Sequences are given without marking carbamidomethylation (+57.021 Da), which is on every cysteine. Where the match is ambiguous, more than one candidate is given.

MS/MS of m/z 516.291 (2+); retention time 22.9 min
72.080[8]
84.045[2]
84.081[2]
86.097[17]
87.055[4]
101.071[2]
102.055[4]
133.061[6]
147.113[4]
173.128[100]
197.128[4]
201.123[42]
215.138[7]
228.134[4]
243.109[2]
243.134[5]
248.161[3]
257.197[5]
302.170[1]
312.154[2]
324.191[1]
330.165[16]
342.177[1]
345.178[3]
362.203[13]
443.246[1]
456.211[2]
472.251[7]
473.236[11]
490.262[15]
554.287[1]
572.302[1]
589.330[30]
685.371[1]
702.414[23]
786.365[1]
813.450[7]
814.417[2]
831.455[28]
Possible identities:
1. SLEIVQNTK (0.99)
PTMs: none | Formula: C44H78N12O16 | Calculated monoisotopic mass: 1030.5659 Da | Intensity explained: 94% | Cleavages seen: 7 of 8 | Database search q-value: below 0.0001 | Source protein: Beta-hexosaminidase (SMACR_04610, A0A8S9A4X4) | Protein positions: 113-121 | Taxon: Sordaria macrospora
Fragment ions: {"y1+": 147.113, "y2+": 248.161, "y3+": 362.203, "y4+": 490.262, "y5+": 589.330, "y6+": 702.414, "y7+": 831.455, "b2+": 201.123, "b3+": 330.165, "b4+": 443.246, "y3-NH3+": 345.178, "y4-H2O+": 472.251, "y4-NH3+": 473.236, "y5-NH3+": 572.302, "y7-H2O+": 813.450, "b3-H2O+": 312.154, "a2+": 173.128, "a3+": 302.170, "LE-CO internal": 215.138, "VQ internal": 228.134, "QN internal": 243.109, "LE internal": 243.134, "VQN internal": 342.177, "V immonium": 72.080, "E-H2O immonium": 84.045, "K-NH3 immonium": 84.081, "L/I immonium": 86.097, "N immonium": 87.055, "Q immonium": 101.071, "E immonium": 102.055}

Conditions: The sample material stems from Sordaria macrospora. Conditions of this sample: strain: R19027 (wild type); genotype: wild type; genome: PRJNA391581; material: mycelium; time: 7 days; medium: BMM liquid medium; method: trypsin digestion, pH 8. Proteins were subjected to digestion with trypsin.